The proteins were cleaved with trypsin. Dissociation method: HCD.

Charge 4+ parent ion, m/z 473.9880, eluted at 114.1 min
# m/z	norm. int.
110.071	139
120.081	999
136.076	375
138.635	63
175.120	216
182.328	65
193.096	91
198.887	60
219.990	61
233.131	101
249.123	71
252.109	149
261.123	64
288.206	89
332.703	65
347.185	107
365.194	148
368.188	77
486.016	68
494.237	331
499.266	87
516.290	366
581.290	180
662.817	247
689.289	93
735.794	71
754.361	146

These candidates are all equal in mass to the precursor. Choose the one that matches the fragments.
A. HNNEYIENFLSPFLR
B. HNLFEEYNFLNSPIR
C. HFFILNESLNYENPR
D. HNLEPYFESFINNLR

D, namely HNLEPYFESFINNLR. b and y ions with a match: 3 for A, 4 for B, 2 for C and 7 for D.

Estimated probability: 0.99
Ion assignments: {"H immonium": 110.071, "F immonium": 120.081, "Y immonium": 136.076, "y1": 175.120, "internal PY-CO": 233.131, "b2": 252.109, "internal PY": 261.123, "y2": 288.206, "b3-H2O": 347.185, "b3": 365.194, "b4": 494.237, "y4-NH3": 499.266, "y4": 516.290, "b6": 754.361}